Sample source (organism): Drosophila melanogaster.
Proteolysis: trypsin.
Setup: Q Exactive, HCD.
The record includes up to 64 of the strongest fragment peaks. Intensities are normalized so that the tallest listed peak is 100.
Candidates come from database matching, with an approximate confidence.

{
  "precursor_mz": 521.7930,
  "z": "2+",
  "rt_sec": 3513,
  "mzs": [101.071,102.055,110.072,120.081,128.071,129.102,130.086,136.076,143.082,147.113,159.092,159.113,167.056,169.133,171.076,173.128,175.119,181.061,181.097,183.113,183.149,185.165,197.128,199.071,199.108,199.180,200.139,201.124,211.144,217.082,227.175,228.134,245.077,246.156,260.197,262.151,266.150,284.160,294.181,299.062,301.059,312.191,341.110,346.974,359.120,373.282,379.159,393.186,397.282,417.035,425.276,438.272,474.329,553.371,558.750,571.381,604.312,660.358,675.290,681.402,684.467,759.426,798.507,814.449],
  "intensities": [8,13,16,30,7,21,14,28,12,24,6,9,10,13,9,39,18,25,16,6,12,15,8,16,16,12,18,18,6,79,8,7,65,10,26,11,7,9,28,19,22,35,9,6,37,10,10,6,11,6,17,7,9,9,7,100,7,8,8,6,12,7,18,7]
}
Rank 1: DENIPTILK
Reliability: 99%
Modified residues: none
Elemental formula: C46H79N11O16
Precursor error: +0.8 ppm
Matched intensity: 48%
Cleavages seen: 7 of 8
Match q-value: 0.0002
Protein match: LD14127p (Polr1E, Q9VE94)
Residues: 16-24
Species: Drosophila melanogaster
Residues whose order the peaks leave open: D1-E2
Peaks accounted for: [(147.113, "y1+"), (260.197, "y2+"), (373.282, "y3+"), (474.329, "y4+"), (571.381, "y5+"), (684.467, "y6+"), (798.507, "y7+"), (245.077, "b2+"), (359.120, "b3+"), (129.102, "y1-H2O+"), (130.086, "y1-NH3+"), (553.371, "y5-H2O+"), (341.110, "b3-H2O+"), (217.082, "a2+"), (294.181, "IPT-H2O internal"), (312.191, "IPT internal"), (425.276, "IPTI internal"), (102.055, "Imm-E")]